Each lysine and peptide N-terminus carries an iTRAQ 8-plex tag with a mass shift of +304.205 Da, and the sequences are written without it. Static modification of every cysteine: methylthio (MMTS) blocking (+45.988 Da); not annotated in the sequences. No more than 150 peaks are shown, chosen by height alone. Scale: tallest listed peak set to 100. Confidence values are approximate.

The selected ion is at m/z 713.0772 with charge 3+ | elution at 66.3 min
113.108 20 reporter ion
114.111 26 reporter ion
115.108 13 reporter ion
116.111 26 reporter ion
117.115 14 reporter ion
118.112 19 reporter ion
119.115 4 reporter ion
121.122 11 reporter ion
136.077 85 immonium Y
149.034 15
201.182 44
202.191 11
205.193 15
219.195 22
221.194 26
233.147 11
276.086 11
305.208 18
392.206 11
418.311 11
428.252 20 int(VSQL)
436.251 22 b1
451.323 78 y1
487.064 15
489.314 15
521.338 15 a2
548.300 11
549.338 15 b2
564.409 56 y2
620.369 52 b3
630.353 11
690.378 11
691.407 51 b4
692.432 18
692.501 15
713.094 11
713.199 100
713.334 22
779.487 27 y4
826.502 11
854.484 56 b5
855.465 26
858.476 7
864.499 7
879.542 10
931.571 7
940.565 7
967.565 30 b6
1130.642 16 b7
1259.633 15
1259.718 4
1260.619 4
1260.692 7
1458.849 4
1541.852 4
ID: MLAAYLYEVSQLK
Confidence: almost certain, 99%
Mass error: -0.8 ppm | Cleavages seen: 10 of 12 | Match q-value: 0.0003 | Protein's organism: Homo sapiens

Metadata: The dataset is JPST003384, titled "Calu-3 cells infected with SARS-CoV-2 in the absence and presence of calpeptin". Taxonomy: Homo sapiens. Experimental condition: strain: Calu-3; material: cells. Proteolysis was carried out with trypsin. The mass spectrometer used for acquisition was TripleTOF 5600.